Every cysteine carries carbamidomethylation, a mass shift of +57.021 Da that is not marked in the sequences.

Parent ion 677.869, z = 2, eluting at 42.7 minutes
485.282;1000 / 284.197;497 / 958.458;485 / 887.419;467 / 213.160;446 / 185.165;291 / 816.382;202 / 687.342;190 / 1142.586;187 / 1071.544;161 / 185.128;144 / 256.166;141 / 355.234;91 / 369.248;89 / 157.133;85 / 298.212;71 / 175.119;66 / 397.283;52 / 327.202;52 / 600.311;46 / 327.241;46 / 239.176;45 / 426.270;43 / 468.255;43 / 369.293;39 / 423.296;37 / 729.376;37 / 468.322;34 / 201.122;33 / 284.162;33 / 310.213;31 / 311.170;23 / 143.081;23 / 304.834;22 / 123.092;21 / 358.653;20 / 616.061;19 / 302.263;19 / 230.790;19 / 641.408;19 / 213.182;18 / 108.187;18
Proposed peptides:
- VLALAAESDPNVR (99%)
Mods: none | Chemical formula: C58H99N17O20 | Intensity explained: 89% | Bond coverage: 9 of 12 | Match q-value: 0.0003 | Neutral mass: 1353.723 Da | Order taken from the database: V1-L2, P10-V12
Annotation:
485.28 y4
284.20 b3
958.46 y9
887.42 y8
213.16 b2
185.17 a2
816.38 y7
687.34 y6
1142.59 y11
1071.54 y10
185.13 int(LA)
256.17 int(ALA)
369.25 int(LALA)
157.13 int(LA-CO)
298.21 int(LAL)
175.12 y1
397.28 b4
327.20 int(ALAA)
600.31 y5
468.26 y4-NH3
468.32 b5
311.17 int(PNV)
143.08 int(AA)

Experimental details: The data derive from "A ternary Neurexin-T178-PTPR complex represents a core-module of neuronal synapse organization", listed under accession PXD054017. Species in the dataset: Mus musculus and Rattus norvegicus. The protease used was trypsin.